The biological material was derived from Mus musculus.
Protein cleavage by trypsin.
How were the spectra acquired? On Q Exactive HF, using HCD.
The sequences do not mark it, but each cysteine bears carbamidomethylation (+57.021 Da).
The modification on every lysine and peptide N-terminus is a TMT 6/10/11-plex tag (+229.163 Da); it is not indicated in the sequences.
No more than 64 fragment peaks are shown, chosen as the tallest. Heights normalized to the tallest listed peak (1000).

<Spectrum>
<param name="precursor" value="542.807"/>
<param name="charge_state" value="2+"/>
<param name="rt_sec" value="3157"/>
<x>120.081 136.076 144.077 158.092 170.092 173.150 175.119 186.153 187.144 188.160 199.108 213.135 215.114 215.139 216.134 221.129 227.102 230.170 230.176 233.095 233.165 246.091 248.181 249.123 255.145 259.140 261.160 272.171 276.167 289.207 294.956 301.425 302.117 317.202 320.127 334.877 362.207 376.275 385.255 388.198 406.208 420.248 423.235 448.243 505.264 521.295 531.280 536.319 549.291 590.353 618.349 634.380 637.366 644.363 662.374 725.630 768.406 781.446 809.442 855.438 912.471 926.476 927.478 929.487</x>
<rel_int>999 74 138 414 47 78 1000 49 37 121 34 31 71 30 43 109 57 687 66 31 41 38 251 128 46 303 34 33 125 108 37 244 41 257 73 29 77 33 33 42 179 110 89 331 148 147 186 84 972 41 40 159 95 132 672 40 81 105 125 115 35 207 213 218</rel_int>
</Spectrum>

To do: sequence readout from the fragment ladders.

The neutral mass of the precursor (m/z 542.807, 2+) is 1083.599 Da.

Reading the y ions from the C-terminus, with water plus a proton (19.018) as the start:
y1 175.119: +156.101 = R
y2 276.167: +101.048 = T
y3 423.235: +147.068 = F
y4 536.319: +113.084 = L/I
y5 637.366: +101.047 = T
y6 768.406: +131.040 = M
MH+ minus the last y ion: 316.20 = S with the terminal +229.16

In the b series, reading runs from the N-terminus and begins at a proton (1.007):
b1 317.202: +316.195 = S with the terminal +229.16
b2 448.243: +131.041 = M
b3 549.291: +101.048 = T
b4 662.374: +113.083 = L/I
b5 809.442: +147.068 = F
End of the b ladder to MH+ - H2O: 257.15 = a gap that fits R + T (order open)

Peptide: SMTLFTR | calculated mass: 1083.595 Da. These steps cannot tell L from I.

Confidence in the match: 99%
Annotation: 175.119: y1, 276.167: y2, 423.235: y3, 536.319: y4, 637.366: y5, 768.406: y6, 317.202: b1, 448.243: b2, 549.291: b3, 662.374: b4, 809.442: b5, 158.092: y1-NH3, 259.140: y2-NH3, 406.208: y3-NH3, 531.280: b3-H2O, 644.363: b4-H2O, 289.207: a1, 420.248: a2, 521.295: a3, 634.380: a4, 781.446: a5, 187.144: TL-CO internal, 215.139: TL internal, 221.129: FT-CO internal, 233.095: MT internal, 233.165: LF-CO internal, 249.123: FT internal, 261.160: LF internal, 362.207: TLF internal, 120.081: immonium F, 230.170: intact tag